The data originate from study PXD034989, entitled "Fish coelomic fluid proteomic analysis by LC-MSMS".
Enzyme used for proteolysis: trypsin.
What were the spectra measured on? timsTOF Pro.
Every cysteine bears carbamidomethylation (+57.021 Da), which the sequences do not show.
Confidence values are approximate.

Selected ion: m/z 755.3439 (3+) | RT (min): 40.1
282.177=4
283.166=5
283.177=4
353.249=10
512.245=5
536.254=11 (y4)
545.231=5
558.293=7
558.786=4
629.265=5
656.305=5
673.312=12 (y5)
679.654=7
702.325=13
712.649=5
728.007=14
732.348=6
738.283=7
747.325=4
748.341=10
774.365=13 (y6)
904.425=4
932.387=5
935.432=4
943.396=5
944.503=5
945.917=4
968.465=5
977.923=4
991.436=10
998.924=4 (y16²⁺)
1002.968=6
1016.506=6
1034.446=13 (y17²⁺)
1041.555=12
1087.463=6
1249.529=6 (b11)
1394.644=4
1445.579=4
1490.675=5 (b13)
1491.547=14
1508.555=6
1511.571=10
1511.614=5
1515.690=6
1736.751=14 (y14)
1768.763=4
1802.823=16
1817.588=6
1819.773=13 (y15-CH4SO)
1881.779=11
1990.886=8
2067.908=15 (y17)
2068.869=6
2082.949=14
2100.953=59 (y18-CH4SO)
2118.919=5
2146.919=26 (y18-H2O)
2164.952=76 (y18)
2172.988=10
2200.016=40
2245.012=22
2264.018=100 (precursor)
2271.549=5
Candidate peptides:
- VPAIM(ox)MNM(ox)DDVLQTHHDHK [about even, 60%]
- VPAIM(ox)M(ox)NMDDVLQTHHDHK [less likely, 25%]
- VPAIMM(ox)NM(ox)DDVLQTHHDHK [less likely, 5%]
Observed mass: 2263.010 Da